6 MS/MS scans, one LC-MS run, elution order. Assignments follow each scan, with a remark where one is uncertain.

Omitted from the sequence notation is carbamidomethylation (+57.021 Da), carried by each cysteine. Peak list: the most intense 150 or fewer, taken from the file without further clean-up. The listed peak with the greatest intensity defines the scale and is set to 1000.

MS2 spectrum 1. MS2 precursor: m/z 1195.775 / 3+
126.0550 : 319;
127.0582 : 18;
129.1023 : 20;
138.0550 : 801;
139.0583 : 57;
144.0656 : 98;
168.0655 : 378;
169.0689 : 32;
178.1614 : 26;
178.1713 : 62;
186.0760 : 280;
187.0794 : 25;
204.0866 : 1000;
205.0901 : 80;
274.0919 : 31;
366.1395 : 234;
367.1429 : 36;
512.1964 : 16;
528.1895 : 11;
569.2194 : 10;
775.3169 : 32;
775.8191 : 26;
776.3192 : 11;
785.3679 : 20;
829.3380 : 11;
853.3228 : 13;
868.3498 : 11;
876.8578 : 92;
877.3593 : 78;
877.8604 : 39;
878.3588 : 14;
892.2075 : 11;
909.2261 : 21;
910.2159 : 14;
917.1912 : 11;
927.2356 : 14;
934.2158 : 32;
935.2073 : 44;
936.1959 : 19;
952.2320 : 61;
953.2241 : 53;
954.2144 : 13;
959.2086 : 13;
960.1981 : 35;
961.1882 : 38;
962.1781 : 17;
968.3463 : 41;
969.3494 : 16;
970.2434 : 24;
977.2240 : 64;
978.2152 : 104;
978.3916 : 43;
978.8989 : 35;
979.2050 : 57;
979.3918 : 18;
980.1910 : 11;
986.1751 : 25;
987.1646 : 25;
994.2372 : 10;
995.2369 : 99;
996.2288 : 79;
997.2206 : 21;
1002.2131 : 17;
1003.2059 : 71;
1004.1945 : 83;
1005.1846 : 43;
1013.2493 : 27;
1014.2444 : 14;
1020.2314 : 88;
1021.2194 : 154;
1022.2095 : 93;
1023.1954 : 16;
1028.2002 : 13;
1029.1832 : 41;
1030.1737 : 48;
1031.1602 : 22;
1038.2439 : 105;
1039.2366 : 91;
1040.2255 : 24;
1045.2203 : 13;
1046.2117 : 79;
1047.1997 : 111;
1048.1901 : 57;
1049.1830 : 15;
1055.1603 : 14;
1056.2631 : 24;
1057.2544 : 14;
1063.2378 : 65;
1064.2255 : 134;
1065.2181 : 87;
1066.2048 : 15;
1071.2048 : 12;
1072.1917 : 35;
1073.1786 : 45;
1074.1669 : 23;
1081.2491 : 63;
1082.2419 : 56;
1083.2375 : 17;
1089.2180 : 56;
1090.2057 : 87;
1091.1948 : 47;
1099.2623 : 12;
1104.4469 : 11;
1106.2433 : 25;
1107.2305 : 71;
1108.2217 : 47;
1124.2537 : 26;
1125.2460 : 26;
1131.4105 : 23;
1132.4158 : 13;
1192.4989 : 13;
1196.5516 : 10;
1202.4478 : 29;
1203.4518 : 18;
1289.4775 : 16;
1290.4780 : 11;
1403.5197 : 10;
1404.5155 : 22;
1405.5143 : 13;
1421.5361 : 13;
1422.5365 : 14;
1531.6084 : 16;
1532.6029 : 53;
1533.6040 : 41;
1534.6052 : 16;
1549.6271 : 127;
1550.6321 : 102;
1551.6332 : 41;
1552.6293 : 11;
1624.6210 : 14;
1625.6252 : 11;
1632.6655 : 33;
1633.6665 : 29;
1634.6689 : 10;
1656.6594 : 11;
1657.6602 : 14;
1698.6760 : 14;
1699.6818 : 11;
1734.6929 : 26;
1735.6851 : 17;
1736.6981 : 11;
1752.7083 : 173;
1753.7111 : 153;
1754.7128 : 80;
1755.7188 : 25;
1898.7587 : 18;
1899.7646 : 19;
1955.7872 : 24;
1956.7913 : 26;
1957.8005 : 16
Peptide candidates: unknown

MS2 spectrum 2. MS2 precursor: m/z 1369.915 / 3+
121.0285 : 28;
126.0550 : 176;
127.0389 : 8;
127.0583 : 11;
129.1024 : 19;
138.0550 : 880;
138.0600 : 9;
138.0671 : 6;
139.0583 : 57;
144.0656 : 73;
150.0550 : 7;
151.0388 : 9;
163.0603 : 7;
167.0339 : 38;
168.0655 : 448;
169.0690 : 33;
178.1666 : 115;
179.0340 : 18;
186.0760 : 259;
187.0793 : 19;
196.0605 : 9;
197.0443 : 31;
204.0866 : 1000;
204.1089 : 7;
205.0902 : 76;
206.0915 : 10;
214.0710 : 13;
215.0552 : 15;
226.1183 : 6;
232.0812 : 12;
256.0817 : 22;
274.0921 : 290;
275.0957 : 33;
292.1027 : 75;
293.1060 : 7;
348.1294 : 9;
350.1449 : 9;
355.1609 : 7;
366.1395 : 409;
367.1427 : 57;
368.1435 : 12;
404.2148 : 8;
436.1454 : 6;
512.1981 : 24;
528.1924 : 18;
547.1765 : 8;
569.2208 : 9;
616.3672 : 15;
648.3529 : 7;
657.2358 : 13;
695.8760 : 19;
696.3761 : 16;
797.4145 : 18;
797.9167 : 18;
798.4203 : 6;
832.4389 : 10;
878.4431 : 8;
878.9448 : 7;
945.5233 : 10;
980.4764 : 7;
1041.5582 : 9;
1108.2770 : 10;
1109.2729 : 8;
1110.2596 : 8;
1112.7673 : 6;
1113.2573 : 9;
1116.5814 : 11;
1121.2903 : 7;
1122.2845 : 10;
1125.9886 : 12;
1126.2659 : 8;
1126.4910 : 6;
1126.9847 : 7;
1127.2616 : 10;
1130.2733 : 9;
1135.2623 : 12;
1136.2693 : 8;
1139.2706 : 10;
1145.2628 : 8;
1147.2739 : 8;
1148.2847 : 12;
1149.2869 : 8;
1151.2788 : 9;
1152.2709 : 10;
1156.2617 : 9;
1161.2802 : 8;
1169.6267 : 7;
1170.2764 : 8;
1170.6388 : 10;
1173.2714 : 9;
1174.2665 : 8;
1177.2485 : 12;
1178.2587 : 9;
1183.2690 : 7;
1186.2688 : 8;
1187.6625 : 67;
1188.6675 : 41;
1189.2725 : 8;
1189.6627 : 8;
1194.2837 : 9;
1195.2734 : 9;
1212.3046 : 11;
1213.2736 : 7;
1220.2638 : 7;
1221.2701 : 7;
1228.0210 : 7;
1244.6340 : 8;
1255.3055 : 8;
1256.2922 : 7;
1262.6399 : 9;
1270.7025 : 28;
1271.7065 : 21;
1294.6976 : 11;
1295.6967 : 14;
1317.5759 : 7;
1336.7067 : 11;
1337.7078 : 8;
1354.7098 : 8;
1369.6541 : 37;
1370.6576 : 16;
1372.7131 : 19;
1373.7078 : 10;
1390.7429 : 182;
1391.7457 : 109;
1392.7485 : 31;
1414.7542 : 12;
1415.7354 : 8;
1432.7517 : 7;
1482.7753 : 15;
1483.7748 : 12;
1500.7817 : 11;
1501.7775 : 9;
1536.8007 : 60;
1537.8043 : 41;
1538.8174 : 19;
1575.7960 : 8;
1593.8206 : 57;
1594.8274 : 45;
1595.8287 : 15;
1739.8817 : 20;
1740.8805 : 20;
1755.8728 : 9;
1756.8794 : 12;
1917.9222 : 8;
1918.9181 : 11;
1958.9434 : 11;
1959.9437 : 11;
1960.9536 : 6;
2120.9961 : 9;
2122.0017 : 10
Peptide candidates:
#1 KN(+2919.04)ITDLVEGAK selected as M+1	0.90
Labelled peaks:
m/z 616.3672: y(6)
m/z 832.4389: y(8) +TD
m/z 945.5233: y(9) +I
m/z 129.1024: y(1)-H2O
m/z 138.0550: HexNAc fragment
m/z 144.0656: HexNAc fragment
m/z 168.0655: HexNAc-2H2O
m/z 186.0760: HexNAc-H2O
m/z 204.0866: HexNAc
m/z 274.0921: NeuAc-H2O
m/z 292.1027: NeuAc
m/z 366.1395: HexHexNAc
m/z 512.1981: HexHexNAcFuc
m/z 528.1924: Hex2HexNAc
m/z 657.2358: HexHexNAcNeuAc
m/z 695.8760: Y1++
m/z 797.4145: Y2++
m/z 1187.6625: Y0
m/z 1390.7429: Y1
m/z 1536.8007: Y1+Fuc
m/z 1593.8206: Y2
m/z 1739.8817: Y2+Fuc
m/z 139.0583: HexNAc fragment isotope
m/z 169.0690: HexNAc-2H2O isotope
m/z 187.0793: HexNAc-H2O isotope
m/z 205.0902: HexNAc isotope
m/z 206.0915: HexNAc 2nd isotope
m/z 275.0957: NeuAc-H2O isotope
m/z 293.1060: NeuAc isotope
m/z 367.1427: HexHexNAc isotope
m/z 368.1435: HexHexNAc 2nd isotope
m/z 696.3761: Y1++ isotope
m/z 797.9167: Y2++ isotope
m/z 798.4203: Y2++ 2nd isotope
m/z 1188.6675: Y0 isotope
m/z 1189.6627: Y0 2nd isotope
m/z 1391.7457: Y1 isotope
m/z 1392.7485: Y1 2nd isotope
m/z 1537.8043: Y1+Fuc isotope
m/z 1538.8174: Y1+Fuc 2nd isotope
m/z 1594.8274: Y2 isotope
m/z 1595.8287: Y2 2nd isotope
m/z 1740.8805: Y2+Fuc isotope

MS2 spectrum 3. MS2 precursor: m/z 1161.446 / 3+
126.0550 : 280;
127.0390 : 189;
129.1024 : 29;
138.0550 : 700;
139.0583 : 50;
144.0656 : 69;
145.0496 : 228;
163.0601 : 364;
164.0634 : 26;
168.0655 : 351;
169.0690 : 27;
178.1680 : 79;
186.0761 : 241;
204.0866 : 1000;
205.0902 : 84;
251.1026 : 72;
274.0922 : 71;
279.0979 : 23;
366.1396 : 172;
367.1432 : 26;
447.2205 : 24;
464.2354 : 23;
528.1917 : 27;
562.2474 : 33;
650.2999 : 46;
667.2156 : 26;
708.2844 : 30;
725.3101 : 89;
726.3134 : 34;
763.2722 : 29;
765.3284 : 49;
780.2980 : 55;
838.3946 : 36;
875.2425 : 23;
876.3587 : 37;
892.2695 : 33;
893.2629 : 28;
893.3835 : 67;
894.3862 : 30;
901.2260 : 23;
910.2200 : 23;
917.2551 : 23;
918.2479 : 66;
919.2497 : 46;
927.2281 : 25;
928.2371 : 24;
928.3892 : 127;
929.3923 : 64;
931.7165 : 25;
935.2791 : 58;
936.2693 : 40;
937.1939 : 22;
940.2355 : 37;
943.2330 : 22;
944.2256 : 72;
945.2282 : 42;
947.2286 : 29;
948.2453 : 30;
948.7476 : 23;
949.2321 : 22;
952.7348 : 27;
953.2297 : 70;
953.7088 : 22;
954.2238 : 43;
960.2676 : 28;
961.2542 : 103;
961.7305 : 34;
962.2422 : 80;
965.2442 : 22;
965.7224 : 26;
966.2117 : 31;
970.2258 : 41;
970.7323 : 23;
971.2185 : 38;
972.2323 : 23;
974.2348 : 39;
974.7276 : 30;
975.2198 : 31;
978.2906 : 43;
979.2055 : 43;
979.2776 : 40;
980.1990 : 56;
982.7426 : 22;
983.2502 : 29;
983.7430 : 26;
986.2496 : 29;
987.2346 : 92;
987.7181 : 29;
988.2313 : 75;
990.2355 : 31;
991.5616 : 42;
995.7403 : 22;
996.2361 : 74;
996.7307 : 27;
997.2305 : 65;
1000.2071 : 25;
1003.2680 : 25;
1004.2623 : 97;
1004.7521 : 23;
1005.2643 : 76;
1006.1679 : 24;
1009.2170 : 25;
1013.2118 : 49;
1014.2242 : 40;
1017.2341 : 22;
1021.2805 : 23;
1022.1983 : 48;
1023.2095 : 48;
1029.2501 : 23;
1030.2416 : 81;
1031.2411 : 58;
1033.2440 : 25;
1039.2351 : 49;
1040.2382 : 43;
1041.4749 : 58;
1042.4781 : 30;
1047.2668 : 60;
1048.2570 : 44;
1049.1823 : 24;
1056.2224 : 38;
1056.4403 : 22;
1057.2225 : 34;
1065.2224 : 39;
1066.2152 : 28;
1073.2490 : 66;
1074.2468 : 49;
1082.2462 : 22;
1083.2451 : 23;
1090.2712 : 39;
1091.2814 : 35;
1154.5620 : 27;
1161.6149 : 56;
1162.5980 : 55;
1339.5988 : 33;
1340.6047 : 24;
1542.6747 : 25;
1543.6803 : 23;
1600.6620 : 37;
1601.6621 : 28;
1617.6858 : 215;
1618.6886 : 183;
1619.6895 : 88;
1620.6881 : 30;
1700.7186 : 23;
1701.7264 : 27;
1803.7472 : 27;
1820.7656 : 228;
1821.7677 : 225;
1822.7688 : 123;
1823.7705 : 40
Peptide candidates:
#1 DYGGNCLIYDADN(+1864.63)K	0.90
Labelled peaks:
m/z 447.2205: y(4)
m/z 562.2474: y(5) +D
m/z 725.3101: y(6) +Y
m/z 838.3946: y(7) +I
m/z 1339.5988: y(12)
m/z 279.0979: b(2) +DY
m/z 667.2156: b(6)
m/z 780.2980: b(7) +L
m/z 893.3835: b(8) +I
m/z 1056.4403: b(9) +Y
m/z 129.1024: y(1)-H2O
m/z 708.2844: y(6)-NH3
m/z 763.2722: b(7)-NH3
m/z 876.3587: b(8)-NH3
m/z 251.1026: a(2)
m/z 138.0550: HexNAc fragment
m/z 144.0656: HexNAc fragment
m/z 168.0655: HexNAc-2H2O
m/z 186.0761: HexNAc-H2O
m/z 204.0866: HexNAc
m/z 366.1396: HexHexNAc
m/z 528.1917: Hex2HexNAc
m/z 1617.6858: Y0
m/z 1820.7656: Y1
m/z 139.0583: HexNAc fragment isotope
m/z 169.0690: HexNAc-2H2O isotope
m/z 205.0902: HexNAc isotope
m/z 367.1432: HexHexNAc isotope
m/z 726.3134: y(6) isotope
m/z 894.3862: b(8) isotope
m/z 1340.6047: y(12) isotope
m/z 1618.6886: Y0 isotope
m/z 1619.6895: Y0 2nd isotope
m/z 1620.6881: Y0 3rd isotope
m/z 1821.7677: Y1 isotope
m/z 1822.7688: Y1 2nd isotope
m/z 1823.7705: Y1 3rd isotope

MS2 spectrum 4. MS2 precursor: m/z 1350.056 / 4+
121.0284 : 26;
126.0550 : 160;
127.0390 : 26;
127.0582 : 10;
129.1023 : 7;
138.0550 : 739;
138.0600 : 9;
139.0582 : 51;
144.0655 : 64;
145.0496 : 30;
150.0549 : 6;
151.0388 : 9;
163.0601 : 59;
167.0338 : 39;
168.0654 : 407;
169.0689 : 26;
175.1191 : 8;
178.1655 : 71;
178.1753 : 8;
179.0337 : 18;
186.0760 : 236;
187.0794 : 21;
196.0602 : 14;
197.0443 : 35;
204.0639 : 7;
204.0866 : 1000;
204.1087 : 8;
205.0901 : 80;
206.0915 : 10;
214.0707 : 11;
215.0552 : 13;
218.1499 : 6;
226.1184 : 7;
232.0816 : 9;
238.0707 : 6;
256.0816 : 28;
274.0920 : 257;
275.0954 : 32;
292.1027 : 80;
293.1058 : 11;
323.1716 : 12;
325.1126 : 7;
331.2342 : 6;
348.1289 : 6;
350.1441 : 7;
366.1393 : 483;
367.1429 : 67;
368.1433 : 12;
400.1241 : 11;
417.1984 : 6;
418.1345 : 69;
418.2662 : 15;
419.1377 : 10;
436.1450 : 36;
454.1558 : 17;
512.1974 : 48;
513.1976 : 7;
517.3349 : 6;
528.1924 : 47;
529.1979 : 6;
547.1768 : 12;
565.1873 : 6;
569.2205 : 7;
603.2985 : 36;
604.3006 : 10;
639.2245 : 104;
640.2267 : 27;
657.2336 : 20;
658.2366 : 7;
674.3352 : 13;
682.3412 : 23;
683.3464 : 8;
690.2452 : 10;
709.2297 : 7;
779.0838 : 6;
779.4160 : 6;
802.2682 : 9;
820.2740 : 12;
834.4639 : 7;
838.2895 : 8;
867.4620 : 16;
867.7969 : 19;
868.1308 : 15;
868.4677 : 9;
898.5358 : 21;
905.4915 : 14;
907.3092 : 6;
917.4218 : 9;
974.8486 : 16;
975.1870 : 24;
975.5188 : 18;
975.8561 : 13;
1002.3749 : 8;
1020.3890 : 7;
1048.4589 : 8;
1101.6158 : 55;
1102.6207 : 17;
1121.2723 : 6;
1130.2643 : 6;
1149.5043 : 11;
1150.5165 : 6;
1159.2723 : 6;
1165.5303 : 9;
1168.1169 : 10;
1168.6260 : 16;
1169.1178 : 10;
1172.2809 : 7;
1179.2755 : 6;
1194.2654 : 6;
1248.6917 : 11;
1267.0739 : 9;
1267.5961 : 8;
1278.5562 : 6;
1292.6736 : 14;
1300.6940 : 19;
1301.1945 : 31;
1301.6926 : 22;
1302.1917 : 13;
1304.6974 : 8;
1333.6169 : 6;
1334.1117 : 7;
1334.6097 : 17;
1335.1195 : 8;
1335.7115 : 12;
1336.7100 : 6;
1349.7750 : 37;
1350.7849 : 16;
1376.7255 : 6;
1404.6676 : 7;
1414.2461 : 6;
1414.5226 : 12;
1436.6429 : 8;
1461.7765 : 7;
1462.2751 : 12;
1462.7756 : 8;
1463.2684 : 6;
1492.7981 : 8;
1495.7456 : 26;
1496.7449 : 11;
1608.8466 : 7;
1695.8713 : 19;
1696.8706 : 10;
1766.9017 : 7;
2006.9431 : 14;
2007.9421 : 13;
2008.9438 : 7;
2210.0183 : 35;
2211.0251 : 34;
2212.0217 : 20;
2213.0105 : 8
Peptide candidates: no confident match

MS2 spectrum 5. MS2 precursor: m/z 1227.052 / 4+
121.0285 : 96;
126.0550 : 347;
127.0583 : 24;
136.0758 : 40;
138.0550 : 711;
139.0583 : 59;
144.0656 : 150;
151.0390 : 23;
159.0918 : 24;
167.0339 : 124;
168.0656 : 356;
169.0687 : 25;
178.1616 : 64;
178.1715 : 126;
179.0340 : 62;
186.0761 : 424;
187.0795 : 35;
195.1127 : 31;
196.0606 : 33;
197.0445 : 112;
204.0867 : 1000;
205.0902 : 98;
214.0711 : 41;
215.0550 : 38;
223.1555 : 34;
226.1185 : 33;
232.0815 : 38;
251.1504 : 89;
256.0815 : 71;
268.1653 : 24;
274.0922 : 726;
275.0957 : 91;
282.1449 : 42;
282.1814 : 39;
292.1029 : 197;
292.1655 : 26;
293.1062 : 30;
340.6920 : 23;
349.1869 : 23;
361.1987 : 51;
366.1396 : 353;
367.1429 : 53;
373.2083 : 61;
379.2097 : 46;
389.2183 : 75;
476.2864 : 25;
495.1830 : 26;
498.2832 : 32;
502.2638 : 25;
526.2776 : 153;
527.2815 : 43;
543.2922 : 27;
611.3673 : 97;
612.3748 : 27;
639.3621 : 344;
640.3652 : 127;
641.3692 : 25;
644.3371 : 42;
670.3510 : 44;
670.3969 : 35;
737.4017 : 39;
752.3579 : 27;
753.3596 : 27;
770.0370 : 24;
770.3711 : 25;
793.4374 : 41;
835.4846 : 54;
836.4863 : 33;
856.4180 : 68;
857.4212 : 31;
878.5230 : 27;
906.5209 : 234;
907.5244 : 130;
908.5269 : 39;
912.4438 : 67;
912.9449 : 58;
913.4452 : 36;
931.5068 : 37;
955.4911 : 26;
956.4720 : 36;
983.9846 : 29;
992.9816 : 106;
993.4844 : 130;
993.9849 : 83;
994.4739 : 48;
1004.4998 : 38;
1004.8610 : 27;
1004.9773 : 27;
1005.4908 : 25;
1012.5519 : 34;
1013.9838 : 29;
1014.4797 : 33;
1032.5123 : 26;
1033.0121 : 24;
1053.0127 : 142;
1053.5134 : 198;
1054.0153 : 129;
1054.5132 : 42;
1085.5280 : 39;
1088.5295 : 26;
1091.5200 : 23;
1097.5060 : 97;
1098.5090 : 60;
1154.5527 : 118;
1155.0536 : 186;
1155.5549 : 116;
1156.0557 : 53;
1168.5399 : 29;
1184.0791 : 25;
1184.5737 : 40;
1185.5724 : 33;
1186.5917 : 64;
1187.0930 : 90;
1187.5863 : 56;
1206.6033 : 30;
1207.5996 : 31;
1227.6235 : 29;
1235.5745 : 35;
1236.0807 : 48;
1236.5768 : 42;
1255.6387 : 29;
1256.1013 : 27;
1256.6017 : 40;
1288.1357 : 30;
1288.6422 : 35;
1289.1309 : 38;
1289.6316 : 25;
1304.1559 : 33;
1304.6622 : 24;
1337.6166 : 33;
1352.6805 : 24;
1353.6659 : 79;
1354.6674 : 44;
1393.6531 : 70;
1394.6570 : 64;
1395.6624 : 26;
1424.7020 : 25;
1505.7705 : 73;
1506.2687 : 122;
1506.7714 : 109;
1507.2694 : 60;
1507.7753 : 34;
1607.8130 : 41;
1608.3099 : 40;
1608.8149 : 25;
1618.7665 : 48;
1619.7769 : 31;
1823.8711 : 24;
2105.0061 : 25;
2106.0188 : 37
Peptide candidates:
#1 HLQFIPVAPPSPGSSAAPATEVPDRDPEK, carrying O-linked sugar of composition HexNAc2Hex2NeuAc4 (+1894.646 Da) at an undetermined site	0.90
Labelled peaks:
m/z 373.2083: y(3) +PEK
m/z 644.3371: y(5) +RD
m/z 856.4180: y(7) +PD
m/z 955.4911: y(8) +V
m/z 1353.6659: y(12)
m/z 1424.7020: y(13) +A
m/z 1823.8711: y(18)
m/z 912.4438: y(18)++
m/z 2105.0061: y(21) +PPS
m/z 1053.0127: y(21)++
m/z 1088.5295: y(22)++ +A
m/z 1186.5917: y(24)++ +PV
m/z 251.1504: b(2) +HL
m/z 379.2097: b(3) +Q
m/z 526.2776: b(4) +F
m/z 639.3621: b(5) +I
m/z 835.4846: b(7) +PV
m/z 906.5209: b(8) +A
m/z 1168.5399: y(10)-NH3
m/z 361.1987: b(3)-H2O
m/z 223.1555: a(2)
m/z 498.2832: a(4)
m/z 611.3673: a(5)
m/z 878.5230: a(8)
m/z 138.0550: HexNAc fragment
m/z 144.0656: HexNAc fragment
m/z 168.0656: HexNAc-2H2O
m/z 186.0761: HexNAc-H2O
m/z 204.0867: HexNAc
m/z 274.0922: NeuAc-H2O
m/z 292.1029: NeuAc
m/z 366.1396: HexHexNAc
m/z 1505.7705: Y0++
m/z 195.1127: internal PP
m/z 268.1653: internal PVA
m/z 282.1449: internal PPS
m/z 389.2183: internal LQF
m/z 139.0583: HexNAc fragment isotope
m/z 169.0687: HexNAc-2H2O isotope
m/z 187.0795: HexNAc-H2O isotope
m/z 205.0902: HexNAc isotope
m/z 275.0957: NeuAc-H2O isotope
m/z 293.1062: NeuAc isotope
m/z 367.1429: HexHexNAc isotope
m/z 527.2815: b(4) isotope
m/z 612.3748: a(5) isotope
m/z 640.3652: b(5) isotope
m/z 641.3692: b(5) 2nd isotope
m/z 836.4863: b(7) isotope
m/z 857.4212: y(7) isotope
m/z 907.5244: b(8) isotope
m/z 908.5269: b(8) 2nd isotope
m/z 912.9449: y(18)++ isotope
m/z 913.4452: y(18)++ 2nd isotope
m/z 1053.5134: y(21)++ isotope
m/z 1054.0153: y(21)++ 2nd isotope
m/z 1054.5132: y(21)++ 3rd isotope
m/z 1187.0930: y(24)++ isotope
m/z 1187.5863: y(24)++ 2nd isotope
m/z 1354.6674: y(12) isotope
m/z 1506.2687: Y0++ isotope
m/z 1506.7714: Y0++ 2nd isotope
m/z 1507.2694: Y0++ 3rd isotope
m/z 2106.0188: y(21) isotope

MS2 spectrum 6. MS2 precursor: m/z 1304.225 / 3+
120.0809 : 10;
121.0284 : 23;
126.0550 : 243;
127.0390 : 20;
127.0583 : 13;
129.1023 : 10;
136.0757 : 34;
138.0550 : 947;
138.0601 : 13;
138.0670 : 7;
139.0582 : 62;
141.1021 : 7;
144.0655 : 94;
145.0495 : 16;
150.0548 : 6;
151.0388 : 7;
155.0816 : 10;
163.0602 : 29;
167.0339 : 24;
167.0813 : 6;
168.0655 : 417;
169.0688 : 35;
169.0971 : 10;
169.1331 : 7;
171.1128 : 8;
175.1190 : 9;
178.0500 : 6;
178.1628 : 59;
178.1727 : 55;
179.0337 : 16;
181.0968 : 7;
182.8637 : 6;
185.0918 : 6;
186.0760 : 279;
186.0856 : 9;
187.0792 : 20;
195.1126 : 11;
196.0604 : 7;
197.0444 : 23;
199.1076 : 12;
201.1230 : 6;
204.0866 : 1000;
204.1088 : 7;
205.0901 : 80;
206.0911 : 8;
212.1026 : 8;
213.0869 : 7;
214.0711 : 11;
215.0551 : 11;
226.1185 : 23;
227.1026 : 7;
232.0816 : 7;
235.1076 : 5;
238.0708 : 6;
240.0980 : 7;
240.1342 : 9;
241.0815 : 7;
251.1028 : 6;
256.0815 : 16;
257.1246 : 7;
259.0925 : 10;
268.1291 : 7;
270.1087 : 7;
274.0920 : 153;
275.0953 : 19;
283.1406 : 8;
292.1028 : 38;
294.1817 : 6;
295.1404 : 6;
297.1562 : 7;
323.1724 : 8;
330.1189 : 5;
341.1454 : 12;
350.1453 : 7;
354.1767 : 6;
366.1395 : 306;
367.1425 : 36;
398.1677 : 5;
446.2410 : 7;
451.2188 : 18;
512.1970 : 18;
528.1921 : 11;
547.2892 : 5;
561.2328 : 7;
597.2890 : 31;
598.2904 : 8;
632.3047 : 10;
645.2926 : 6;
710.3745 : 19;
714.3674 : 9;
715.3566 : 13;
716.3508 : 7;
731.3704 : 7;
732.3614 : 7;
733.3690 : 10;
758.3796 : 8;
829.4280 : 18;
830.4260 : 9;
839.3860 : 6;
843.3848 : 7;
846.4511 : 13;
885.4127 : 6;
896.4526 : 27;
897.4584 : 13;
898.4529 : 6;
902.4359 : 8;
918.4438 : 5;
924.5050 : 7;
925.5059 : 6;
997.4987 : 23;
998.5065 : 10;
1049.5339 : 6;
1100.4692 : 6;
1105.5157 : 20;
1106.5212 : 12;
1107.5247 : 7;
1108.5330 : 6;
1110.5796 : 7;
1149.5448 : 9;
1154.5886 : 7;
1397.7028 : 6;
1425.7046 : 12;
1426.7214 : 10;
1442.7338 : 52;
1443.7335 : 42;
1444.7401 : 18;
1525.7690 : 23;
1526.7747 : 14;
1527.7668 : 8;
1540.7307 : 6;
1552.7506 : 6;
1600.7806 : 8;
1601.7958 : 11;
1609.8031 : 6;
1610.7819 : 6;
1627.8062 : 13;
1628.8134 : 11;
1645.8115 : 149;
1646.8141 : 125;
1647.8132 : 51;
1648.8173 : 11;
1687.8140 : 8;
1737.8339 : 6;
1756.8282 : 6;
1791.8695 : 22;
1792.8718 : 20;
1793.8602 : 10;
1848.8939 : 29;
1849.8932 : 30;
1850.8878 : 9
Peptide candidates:
#1 AFNLTWISTDFK plus an N-glycan near 2467 Da; its composition is open, taking the precursor as the M+1 isotope peak	0.90
Labelled peaks:
m/z 597.2890: y(5)
m/z 710.3745: y(6) +I
m/z 896.4526: y(7) +W
m/z 997.4987: y(8) +T
m/z 733.3690: b(6)
m/z 846.4511: b(7) +I
m/z 129.1023: y(1)-H2O
m/z 715.3566: b(6)-H2O
m/z 829.4280: b(7)-NH3
m/z 138.0550: HexNAc fragment
m/z 144.0655: HexNAc fragment
m/z 168.0655: HexNAc-2H2O
m/z 186.0760: HexNAc-H2O
m/z 204.0866: HexNAc
m/z 366.1395: HexHexNAc
m/z 512.1970: HexHexNAcFuc
m/z 528.1921: Hex2HexNAc
m/z 1442.7338: Y0
m/z 1645.8115: Y1
m/z 1791.8695: Y1+Fuc
m/z 1848.8939: Y2
m/z 201.1230: internal IS
m/z 139.0582: HexNAc fragment isotope
m/z 169.0688: HexNAc-2H2O isotope
m/z 187.0792: HexNAc-H2O isotope
m/z 205.0901: HexNAc isotope
m/z 206.0911: HexNAc 2nd isotope
m/z 367.1425: HexHexNAc isotope
m/z 598.2904: y(5) isotope
m/z 830.4260: b(7)-NH3 isotope
m/z 897.4584: y(7) isotope
m/z 998.5065: y(8) isotope
m/z 1443.7335: Y0 isotope
m/z 1444.7401: Y0 2nd isotope
m/z 1646.8141: Y1 isotope
m/z 1647.8132: Y1 2nd isotope
m/z 1648.8173: Y1 3rd isotope
m/z 1792.8718: Y1+Fuc isotope
m/z 1793.8602: Y1+Fuc 2nd isotope
m/z 1849.8932: Y2 isotope
m/z 1850.8878: Y2 2nd isotope

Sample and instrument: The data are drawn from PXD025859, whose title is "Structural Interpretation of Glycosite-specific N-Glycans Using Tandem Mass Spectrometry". Recorded for this sample: organism: Mus musculus; material: brain; treatment: untreated; extract: C18 desalting, MAX then HILIC glycopeptide enrichment. The sample was digested using trypsin. Precursors were fragmented using HCD; instrument: Orbitrap Fusion Lumos.